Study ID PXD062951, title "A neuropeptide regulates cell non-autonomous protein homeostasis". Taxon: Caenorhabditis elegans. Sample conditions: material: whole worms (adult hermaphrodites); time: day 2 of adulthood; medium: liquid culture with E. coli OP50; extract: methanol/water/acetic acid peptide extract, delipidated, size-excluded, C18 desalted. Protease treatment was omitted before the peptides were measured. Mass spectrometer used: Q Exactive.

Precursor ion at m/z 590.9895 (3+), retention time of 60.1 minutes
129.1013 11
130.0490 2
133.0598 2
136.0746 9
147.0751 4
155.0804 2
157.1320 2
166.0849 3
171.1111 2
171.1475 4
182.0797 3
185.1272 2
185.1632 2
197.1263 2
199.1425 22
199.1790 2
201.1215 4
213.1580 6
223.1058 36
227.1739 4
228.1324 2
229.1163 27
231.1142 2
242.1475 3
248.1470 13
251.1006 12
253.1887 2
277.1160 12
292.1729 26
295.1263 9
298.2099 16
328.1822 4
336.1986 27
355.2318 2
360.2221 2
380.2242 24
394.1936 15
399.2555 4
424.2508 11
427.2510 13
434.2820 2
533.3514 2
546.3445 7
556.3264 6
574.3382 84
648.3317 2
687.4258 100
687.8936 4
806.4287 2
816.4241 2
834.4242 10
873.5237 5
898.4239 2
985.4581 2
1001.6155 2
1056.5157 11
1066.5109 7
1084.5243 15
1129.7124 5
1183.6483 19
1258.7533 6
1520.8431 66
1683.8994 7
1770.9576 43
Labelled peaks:
434.2820 → y3 +LRF-[-0.9840]
533.3514 → y4 +V
687.4258 → y6 +PG
873.5237 → y8 +SV
1001.6155 → y9 +K
1129.7124 → y10 +K
1258.7533 → y11 +E
1520.8431 → y13 +FD
1683.8994 → y14 +Y
251.1006 → b2 +SY
898.4239 → b7
985.4581 → b8 +S
1084.5243 → b9 +V
1066.5109 → b9-H2O
223.1058 → a2
136.0746 → Imm-Y
Proposed peptide: SYFDEKKSVPGVLRF-[-0.9840] (0.99)
Formula: C83H127N21O22
Monoisotopic mass: 1769.9465 Da
Bond coverage: 10 of 14
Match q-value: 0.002
Source protein: FMRFamide-like neuropeptide 18 (flp-18, Q9N4V0)
Location: 115-129
Taxon: Caenorhabditis elegans
Neutral mass: 1769.947 Da
Order not fixed by the main ion series: F3-D4, P10-G11, L13-F15